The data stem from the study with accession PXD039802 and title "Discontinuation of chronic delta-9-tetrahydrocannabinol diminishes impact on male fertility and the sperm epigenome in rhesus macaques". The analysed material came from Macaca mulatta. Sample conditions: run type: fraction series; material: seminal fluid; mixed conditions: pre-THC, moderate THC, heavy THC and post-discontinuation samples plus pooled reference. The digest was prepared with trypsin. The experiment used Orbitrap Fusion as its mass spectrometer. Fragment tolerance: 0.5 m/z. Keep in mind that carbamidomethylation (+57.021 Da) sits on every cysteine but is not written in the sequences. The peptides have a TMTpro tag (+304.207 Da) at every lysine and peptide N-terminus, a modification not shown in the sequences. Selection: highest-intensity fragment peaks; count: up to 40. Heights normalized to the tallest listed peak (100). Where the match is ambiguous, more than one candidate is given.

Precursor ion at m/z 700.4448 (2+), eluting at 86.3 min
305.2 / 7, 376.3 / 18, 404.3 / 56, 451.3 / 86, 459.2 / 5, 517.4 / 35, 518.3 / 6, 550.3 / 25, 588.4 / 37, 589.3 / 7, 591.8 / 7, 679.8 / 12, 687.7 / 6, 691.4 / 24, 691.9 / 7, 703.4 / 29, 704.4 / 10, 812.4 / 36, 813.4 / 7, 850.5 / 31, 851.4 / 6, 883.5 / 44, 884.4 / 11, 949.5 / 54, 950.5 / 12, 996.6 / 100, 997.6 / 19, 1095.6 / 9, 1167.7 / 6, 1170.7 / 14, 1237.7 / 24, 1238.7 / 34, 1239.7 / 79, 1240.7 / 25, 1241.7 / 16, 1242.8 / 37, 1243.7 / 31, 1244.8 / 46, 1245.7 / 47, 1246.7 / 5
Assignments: y1 at 451.3 | y2 at 550.3 | y4 at 812.4 | y5 at 883.5 | y6 at 996.6 | b1 at 404.3 | b2 at 517.4 | b3 at 588.4 | b4 at 703.4 | b5 at 850.5 | b6 at 949.5 | a1 at 376.3 | precursor-H2O++ at 691.4 | b2 isotope at 518.3 | b3 isotope at 589.3 | b4 isotope at 704.4 | y4 isotope at 813.4 | b5 isotope at 851.4 | y5 isotope at 884.4 | b6 isotope at 950.5 | y6 isotope at 997.6
Matches: {"VLADFVK": "very high, 99%"}
Modifications: only the fixed ones; Chemical formula: C54[13C]14H112N10[15N]4O16; Explained intensity: 61%; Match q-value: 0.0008; Precursor neutral mass: 1398.875 Da; Cleavage: one end was not made by the enzyme; Residues the ladder does not order: none